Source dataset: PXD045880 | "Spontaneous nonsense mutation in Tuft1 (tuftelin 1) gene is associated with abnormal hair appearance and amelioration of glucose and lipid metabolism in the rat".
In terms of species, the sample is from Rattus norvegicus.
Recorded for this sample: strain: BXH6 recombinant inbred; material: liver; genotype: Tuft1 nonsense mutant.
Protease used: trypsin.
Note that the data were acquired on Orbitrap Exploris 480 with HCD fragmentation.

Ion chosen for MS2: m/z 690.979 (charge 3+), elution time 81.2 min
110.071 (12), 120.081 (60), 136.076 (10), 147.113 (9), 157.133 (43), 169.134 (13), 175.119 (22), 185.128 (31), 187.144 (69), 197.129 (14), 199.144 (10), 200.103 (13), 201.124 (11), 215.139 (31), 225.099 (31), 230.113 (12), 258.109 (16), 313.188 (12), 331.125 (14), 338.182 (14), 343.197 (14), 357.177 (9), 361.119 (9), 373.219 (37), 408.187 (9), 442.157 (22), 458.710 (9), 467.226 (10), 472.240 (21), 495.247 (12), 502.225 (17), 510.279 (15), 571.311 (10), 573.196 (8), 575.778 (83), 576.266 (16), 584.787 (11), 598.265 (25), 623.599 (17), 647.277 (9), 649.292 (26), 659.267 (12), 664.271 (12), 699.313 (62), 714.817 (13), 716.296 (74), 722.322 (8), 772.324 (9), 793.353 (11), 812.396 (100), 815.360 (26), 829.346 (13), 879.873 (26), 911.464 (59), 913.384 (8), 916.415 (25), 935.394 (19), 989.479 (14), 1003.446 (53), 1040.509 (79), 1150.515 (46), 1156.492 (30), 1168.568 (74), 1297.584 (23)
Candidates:
#1 LAQTNDMFFSTVGC[+45.9877]HPTR (prob. 0.99)
Formula: C88H135N25O27S3
Calculated mass: 2069.9121 Da
Intensity explained: 39%
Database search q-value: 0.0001
Order taken from the database: L1-A2, G13-C14, P16-T17
Ion assignments:
| m/z | ion |
|---|---|
| 110.071 | imm. H |
| 120.081 | imm. F |
| 157.133 | a(2) |
| 175.119 | y(1) |
| 185.128 | b(2) |
| 313.188 | b(3) |
| 331.125 | int. TND |
| 361.119 | int. NDM |
| 373.219 | y(3) |
| 408.187 | y(7)^2+ |
| 458.710 | y(8)^2+ |
| 502.225 | y(9)^2+ |
| 510.279 | y(4) |
| 649.292 | y(11)^2+ |
| 714.817 | y(12)^2+ |
| 716.296 | y(6) |
| 772.324 | y(13)^2+ |
| 815.360 | y(7) |
| 829.346 | y(14)^2+ |
| 879.873 | y(15)^2+ |
| 916.415 | y(8) |
| 935.394 | y(16)-NH3^2+ |
| 1003.446 | y(9) |
| 1150.515 | y(10) |
| 1297.584 | y(11) |
Probable second peptide in the scan: TLQEVLTMEYR (2+), giving b(2) 215.139, y(2) 338.182, b(3) 343.197, y(3) 467.226, b(4) 472.240, b(5) 571.311, y(4) 598.265, y(5) 699.313, y(6) 812.396, y(7) 911.464, y(8) 1040.509, y(9) 1168.568